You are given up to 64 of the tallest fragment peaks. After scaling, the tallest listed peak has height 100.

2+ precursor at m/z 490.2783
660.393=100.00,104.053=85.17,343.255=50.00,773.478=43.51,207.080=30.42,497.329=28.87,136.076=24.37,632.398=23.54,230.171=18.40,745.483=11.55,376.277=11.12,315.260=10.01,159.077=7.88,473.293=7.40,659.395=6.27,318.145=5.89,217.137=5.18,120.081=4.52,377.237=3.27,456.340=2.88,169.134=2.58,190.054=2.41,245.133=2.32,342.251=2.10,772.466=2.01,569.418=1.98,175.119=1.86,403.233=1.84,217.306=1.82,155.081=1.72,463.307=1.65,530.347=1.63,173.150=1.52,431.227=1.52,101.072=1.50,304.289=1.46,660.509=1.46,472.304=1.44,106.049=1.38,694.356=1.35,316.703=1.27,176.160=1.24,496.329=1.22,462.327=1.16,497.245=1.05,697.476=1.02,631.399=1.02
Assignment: [+229.1629]-LPGYLMG 75%; other 25%
Measured neutral mass: 978.542 Da
Identified fragments:
104.053 imm(M)
136.076 imm(Y)
155.081 internal PG
207.080 y2+
217.137 internal LM-CO
230.171 whole tag
245.133 internal LM
315.260 a1+
318.145 internal PGY
343.255 b1+
431.227 internal PGYL
497.329 b3+
632.398 a4+
660.393 b4+
745.483 a5+
773.478 b5+

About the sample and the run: The origin of the sample is Rattus norvegicus. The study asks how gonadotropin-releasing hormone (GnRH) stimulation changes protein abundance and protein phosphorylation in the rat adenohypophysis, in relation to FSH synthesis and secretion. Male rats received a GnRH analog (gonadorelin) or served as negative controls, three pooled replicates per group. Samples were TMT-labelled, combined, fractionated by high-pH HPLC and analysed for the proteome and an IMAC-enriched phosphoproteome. Sample conditions: material: adenohypophysis; multiplexed conditions: negative control and GnRH (gonadorelin) treated. The peptides come from proteins digested with trypsin. These are HCD spectra acquired on Q Exactive HF.